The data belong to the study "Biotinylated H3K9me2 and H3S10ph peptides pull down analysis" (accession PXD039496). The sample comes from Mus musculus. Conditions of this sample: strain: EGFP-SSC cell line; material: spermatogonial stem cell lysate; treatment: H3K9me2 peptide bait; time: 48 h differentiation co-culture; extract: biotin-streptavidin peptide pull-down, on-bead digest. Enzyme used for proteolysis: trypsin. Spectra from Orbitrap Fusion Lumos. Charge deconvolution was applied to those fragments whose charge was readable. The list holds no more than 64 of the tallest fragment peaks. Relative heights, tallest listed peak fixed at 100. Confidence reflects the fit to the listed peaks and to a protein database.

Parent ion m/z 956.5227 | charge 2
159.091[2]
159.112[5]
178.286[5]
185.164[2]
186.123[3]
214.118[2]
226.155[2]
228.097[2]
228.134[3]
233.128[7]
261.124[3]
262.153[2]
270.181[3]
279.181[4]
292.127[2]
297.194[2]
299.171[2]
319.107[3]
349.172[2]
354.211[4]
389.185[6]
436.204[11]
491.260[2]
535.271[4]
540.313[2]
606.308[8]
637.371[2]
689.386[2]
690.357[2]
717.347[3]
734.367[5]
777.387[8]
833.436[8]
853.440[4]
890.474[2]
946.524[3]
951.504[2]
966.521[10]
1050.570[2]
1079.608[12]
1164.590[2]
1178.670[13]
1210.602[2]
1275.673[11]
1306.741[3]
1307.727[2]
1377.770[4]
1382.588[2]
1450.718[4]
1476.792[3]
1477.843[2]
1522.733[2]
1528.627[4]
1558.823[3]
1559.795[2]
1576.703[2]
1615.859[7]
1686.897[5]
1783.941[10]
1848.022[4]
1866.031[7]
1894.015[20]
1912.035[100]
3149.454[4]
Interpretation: KPAGPSVSELIVQAVSS[Formyl]SK
Conf.: 0.45
Also possible: KPAGPSVSELIVQAVSSS[Formyl]K - 0.45
Positional isomers that this scan does not fully resolve.
Taxon: Mus musculus
Identified fragments, assuming the first: 226.16 (b2), 279.18 (b3-18), 297.19 (b3), 299.17 (internal-VQA), 349.17 (y3), 354.21 (b4), 436.20 (y4), 535.27 (y5), 540.31 (b11^2+), 606.31 (y6), 637.37 (b7), 689.39 (b14^2+), 717.35 (y7-17), 734.37 (y7), 833.44 (y8), 853.44 (b9), 946.52 (y9), 966.52 (b10), 1079.61 (b11), 1178.67 (b12), 1275.67 (y12), 1306.74 (b13), 1377.77 (b14), 1558.82 (y15), 1615.86 (y16), 1686.90 (y17), 1783.94 (y18), 1912.04 (parent)